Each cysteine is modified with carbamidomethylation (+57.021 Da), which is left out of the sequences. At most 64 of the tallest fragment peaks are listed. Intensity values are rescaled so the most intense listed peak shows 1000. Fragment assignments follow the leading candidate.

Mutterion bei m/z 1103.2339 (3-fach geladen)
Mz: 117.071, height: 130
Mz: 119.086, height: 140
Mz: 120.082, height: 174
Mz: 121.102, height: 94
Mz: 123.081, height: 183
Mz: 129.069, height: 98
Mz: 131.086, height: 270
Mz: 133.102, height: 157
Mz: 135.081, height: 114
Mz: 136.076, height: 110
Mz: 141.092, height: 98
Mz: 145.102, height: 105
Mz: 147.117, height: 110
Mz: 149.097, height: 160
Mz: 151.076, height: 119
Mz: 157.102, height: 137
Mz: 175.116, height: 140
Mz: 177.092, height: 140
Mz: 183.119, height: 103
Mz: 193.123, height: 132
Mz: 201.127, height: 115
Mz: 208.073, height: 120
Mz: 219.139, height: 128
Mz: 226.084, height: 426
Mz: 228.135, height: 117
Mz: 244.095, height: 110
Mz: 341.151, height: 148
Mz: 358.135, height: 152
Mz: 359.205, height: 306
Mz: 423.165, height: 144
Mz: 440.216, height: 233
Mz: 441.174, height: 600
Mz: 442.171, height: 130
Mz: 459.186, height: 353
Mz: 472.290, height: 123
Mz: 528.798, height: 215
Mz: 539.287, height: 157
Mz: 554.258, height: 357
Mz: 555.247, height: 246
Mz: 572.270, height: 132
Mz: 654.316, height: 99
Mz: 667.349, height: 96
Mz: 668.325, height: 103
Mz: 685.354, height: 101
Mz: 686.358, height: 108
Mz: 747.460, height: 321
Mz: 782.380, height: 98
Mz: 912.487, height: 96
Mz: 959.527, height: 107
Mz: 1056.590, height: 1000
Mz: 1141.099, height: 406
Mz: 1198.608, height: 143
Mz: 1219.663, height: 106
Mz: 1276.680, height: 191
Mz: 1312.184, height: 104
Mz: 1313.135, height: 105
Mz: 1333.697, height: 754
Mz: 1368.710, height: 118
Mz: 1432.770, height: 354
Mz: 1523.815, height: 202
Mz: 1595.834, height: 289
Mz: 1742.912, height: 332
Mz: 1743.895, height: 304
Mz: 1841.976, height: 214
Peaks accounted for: 175.116 = y1 +R, 359.205 = y3 +PS, 472.290 = y4 +L, 747.460 = y6 +FK, 959.527 = y8 +PD, 1056.590 = y9 +P, 528.798 = y9 2+, 1219.663 = y10 +Y, 1276.680 = y11 +G, 1333.697 = y12 +G, 667.349 = y12 2+, 1432.770 = y13 +V, 1595.834 = y14 +Y, 1742.912 = y15 +F, 1841.976 = y16 +V, 1141.099 = y20 2+, 1198.608 = y21 2+ +D, 1312.184 = y23 2+ +NL, 1368.710 = y24 2+ +L, 244.095 = b2 +(ac)-NS, 358.135 = b3 +N, 459.186 = b4 +T, 572.270 = b5 +L, 685.354 = b6 +L, 912.487 = b8 +NL, 228.135 = y4-NH3 2+, 1523.815 = y27-H2O 2+, 226.084 = b2-H2O, 441.174 = b4-H2O, 554.258 = b5-H2O, 555.247 = b5-NH3, 668.325 = b6-NH3, 782.380 = b7-NH3, 129.069 = a1, 341.151 = int PEN, 440.216 = int NLDP, 539.287 = int PENVV, 686.358 = int PENVVF, 120.082 = immonium F, 136.076 = immonium Y
Candidate peptides:
#1 (ac)-NSNTLLNLDPENVVFYVGGYPPDFKLPSR [0.85]
Mods: acetylation on the N-terminus | Theoretical neutral mass: 3306.6561 Da | Error: +7.2 ppm | Explained intensity: 74% | Bond coverage: 20 of 28 | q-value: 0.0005 | From protein: Laminin subunit alpha-3 (LAMA3, Q16787) | Position in protein: 2524-2552 | Taxon: Homo sapiens | Measured neutral mass: 3306.680 Da

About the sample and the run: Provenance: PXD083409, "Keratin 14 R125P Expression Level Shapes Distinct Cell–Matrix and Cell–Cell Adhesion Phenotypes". This one is from Homo sapiens. The study asks how the expression level of the dominant keratin 14 R125P mutation, which causes epidermolysis bullosa simplex, reshapes the adhesome and matrisome. Integrin adhesion complexes were isolated from isogenic human keratinocyte lines expressing defined ratios of wild-type and mutant K14 and quantified by label-free spectral-count proteomics. Experimental condition: material: integrin adhesion complexes from keratinocytes; time: 72 h culture; extract: DTBP-crosslinked integrin adhesion complex isolation, in-gel trypsin digestion. The peptides result from digestion with trypsin. Analysis was carried out on Q Exactive HF.